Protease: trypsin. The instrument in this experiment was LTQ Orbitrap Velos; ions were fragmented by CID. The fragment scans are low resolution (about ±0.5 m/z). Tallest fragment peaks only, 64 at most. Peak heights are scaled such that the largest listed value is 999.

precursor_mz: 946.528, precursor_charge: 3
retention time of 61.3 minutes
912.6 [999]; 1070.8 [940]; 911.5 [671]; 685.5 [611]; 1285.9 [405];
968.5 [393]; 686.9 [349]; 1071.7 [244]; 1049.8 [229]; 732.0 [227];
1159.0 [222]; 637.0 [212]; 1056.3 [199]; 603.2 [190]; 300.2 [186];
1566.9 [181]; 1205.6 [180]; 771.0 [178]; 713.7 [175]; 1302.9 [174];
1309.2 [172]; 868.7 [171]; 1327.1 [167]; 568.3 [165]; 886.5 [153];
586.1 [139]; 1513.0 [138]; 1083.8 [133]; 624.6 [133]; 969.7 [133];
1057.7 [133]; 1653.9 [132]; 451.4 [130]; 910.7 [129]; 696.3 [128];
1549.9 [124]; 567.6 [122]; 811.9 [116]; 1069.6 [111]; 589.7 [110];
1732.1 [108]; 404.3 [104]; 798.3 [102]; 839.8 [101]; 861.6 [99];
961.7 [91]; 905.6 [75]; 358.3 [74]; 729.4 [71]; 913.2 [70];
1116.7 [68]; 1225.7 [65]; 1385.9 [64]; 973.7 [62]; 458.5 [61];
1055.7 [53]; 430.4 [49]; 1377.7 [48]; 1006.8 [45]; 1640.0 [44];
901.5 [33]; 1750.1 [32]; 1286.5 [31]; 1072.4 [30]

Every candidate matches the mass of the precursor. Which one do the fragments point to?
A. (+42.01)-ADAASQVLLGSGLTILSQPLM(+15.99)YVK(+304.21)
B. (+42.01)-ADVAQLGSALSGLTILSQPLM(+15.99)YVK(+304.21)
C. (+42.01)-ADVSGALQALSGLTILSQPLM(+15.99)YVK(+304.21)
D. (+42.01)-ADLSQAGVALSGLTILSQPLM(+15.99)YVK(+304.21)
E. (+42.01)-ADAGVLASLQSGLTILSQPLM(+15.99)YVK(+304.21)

It's A: (+42.01)-ADAASQVLLGSGLTILSQPLM(+15.99)YVK(+304.21).

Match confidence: very high
Marked peaks: 451.4 (y1 +K(+304.21)), 713.7 (y3 +YV), 973.7 (y5 +LM(+15.99)), 1070.8 (y6 +P), 1285.9 (y8 +SQ), 300.2 (b3 +(+42.01)-ADA), 458.5 (b5 +AS), 586.1 (b6 +Q), 685.5 (b7 +V), 911.5 (b9 +LL), 968.5 (b10 +G), 1055.7 (b11 +S), 1225.7 (b13 +GL), 1640.0 (b17), 568.3 (b6-H2O), 1750.1 (b18-H2O), 430.4 (a5), 969.7 (b10 M+1), 1071.7 (y6 M+1)